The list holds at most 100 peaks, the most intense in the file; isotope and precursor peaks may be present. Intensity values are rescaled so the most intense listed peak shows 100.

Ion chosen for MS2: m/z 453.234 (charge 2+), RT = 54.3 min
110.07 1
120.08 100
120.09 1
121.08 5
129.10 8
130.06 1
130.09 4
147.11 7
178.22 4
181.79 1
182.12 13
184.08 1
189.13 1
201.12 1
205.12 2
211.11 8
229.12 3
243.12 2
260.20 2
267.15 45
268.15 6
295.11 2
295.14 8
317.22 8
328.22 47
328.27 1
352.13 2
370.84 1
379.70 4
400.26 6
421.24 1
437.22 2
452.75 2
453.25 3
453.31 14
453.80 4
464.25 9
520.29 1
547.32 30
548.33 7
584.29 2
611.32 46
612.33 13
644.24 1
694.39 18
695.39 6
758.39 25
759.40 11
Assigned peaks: y1 147.11 | y2 260.20 | y3 317.22 | y4 464.25 | y5 611.32 | y6 758.39 | y6++ 379.70 | b2 295.14 | y1-H2O 129.10 | y1-NH3 130.09 | y4-CH4SO 400.26 | y5-CH4SO 547.32 | y6-CH4SO 694.39 | a2 267.15 | int FM[+15.9949] 295.11 | int FM[+15.9949]G 352.13 | Imm-F 120.08 | Imm-F isotope 121.08 | a2 isotope 268.15 | y5 isotope 612.33 | y6-CH4SO isotope 695.39 | y6 isotope 759.40
Best hit: FFFM[+15.9949]GLK
Match confidence: 99%
Elemental formula: C46H64N8O9S
Calculated mass: 904.4517 Da
Explained intensity: 74%
Bonds covered: 6 of 6
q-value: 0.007
Measured neutral mass: 904.453 Da
Order not shown by the fragments: none

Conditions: Experimental condition: run type: standard; material: synthetic tryptic peptide pool. Note that the data were acquired on Orbitrap Fusion ETD with HCD fragmentation. No biological sample was used; the peptides were synthesised.